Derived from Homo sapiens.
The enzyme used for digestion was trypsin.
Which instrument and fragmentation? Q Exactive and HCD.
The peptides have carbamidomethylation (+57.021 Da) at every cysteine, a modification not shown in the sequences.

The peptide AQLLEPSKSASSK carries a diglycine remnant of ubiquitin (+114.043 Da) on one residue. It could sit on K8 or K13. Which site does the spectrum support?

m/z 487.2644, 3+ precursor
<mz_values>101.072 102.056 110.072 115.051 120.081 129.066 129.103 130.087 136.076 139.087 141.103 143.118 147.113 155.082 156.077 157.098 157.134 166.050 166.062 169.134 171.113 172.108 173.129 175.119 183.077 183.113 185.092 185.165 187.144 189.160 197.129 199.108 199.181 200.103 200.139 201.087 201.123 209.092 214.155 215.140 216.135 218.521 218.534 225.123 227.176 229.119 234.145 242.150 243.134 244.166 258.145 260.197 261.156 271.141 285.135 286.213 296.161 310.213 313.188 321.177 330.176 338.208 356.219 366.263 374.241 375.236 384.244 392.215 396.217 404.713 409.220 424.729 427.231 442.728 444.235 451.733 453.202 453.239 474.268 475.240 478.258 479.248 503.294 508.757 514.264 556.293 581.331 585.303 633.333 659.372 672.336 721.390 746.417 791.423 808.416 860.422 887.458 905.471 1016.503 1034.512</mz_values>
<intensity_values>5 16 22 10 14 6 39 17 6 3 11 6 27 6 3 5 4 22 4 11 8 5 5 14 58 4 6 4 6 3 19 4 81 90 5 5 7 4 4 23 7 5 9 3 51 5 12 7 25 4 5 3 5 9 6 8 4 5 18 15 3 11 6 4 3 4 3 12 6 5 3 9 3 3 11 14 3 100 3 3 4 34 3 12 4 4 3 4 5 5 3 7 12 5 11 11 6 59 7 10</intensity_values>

The modification is placed on K8, which gives AQLLEPSK[GG]SASSK. Agreement with y1 at 147.113, y3 at 321.177 and y5 at 479.248 is found for K8 but not for K13.

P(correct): 99%
Fragment annotation: [(101.072, "imm. Q"), (102.056, "imm. E"), (129.103, "y1-H2O"), (130.087, "y1-NH3"), (147.113, "y1"), (157.098, "internal PS-CO"), (172.108, "a2"), (183.077, "b2-NH3"), (185.092, "internal PS"), (199.181, "internal LL-CO"), (200.103, "b2"), (214.155, "internal QL-CO"), (215.140, "internal LE-CO"), (216.135, "y2-H2O"), (225.123, "internal LE-H2O"), (227.176, "internal LL"), (234.145, "y2"), (242.150, "internal QL"), (243.134, "internal LE"), (296.161, "b3-NH3"), (313.188, "b3"), (321.177, "y3"), (330.176, "internal SK[GG]"), (338.208, "internal LLE-H2O"), (356.219, "internal LLE"), (392.215, "y4"), (404.713, "y7++"), (409.220, "internal PSK[GG]-H2O"), (427.231, "internal PSK[GG]"), (444.235, "y8-H2O++"), (453.239, "y8++"), (479.248, "y5"), (508.757, "y9-H2O++"), (514.264, "internal PSK[GG]S"), (585.303, "internal PSK[GG]SA"), (672.336, "internal PSK[GG]SAS"), (721.390, "y6"), (808.416, "y7"), (887.458, "y8-H2O"), (905.471, "y8"), (1016.503, "y9-H2O"), (1034.512, "y9")]